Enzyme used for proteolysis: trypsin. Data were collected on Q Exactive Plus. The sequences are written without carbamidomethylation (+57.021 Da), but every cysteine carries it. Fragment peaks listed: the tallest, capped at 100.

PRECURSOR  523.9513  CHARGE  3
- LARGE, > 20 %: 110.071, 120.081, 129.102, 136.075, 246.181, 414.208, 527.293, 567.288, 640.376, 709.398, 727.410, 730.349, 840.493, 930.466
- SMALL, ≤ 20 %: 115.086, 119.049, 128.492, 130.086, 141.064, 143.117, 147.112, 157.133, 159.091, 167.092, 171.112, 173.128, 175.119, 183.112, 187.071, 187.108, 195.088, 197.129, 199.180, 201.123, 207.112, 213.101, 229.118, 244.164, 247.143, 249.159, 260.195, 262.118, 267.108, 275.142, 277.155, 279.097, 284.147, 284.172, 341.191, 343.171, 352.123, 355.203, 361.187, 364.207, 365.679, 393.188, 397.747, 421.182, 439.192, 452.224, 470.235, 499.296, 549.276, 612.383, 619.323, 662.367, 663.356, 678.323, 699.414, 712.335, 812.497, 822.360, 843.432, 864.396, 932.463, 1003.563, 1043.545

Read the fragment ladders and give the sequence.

The precursor m/z of 523.9513 at charge 3+ translates to a neutral mass of 1568.832 Da.

y series from the C-terminal end, starting value H2O + H+ (19.018):
y1 147.112: +128.094 = K
y2 284.172: +137.060 = H
y3 341.191: +57.019 = G
y4 470.235: +129.044 = E
y5 567.288: +97.053 = P
y6 730.349: +163.061 = Y
y7 843.432: +113.083 = L/I
y8 930.466: +87.034 = S
y9 1043.545: +113.079 = L/I
Remaining mass between the last y ion and MH+: 526.29 = residues not identified by this step

b ions read from the N-terminal end; the starting point is a proton (1.007):
b 343.171: +342.164 = possibly R + W
b 414.208: +71.037 = A
b 527.293: +113.085 = L/I
b 640.376: +113.083 = L/I
b 727.410: +87.034 = S
b 840.493: +113.083 = L/I
b 1003.563: +163.070 = Y

The steps fix <gap 342.164>ALLSLYPEGHK, where a mass stands for residues that they leave open. L stands for leucine or isoleucine, which have the same mass.

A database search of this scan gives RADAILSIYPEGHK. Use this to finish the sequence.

342.164 Da is RAD, whose residues add up to 342.165.
The whole peptide comes to 1568.831 Da, against 1568.832 measured.

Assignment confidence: high
Explained peaks:
ion	m/z
y1 +K	147.112
y2 +H	284.172
y3 +G	341.191
y4 +E	470.235
y5 +P	567.288
y5^2	284.147
y6 +Y	730.349
y6^2	365.679
y7 +I	843.432
y8 +S	930.466
y9 +L	1043.545
b3 +RAD	343.171
b4 +A	414.208
b5 +I	527.293
b6 +L	640.376
b7 +S	727.410
b7^2	364.207
b8 +I	840.493
b9 +Y	1003.563
y1-H2O	129.102
y1-NH3	130.086
y4-H2O	452.224
y5-H2O	549.276
y5-H2O^2	275.142
y6-H2O	712.335
b7-H2O	709.398
b7-H2O^2	355.203
a5	499.296
a6	612.383
a7	699.414
a8	812.497
internal GH-CO	167.092
internal LS-CO	173.128
internal LS-H2O	183.112
internal AD	187.071
internal GH	195.088
internal LS	201.123
internal IY-CO	249.159
internal IY	277.155
internal PEGH	421.182
Imm-H	110.071
Imm-Y	136.075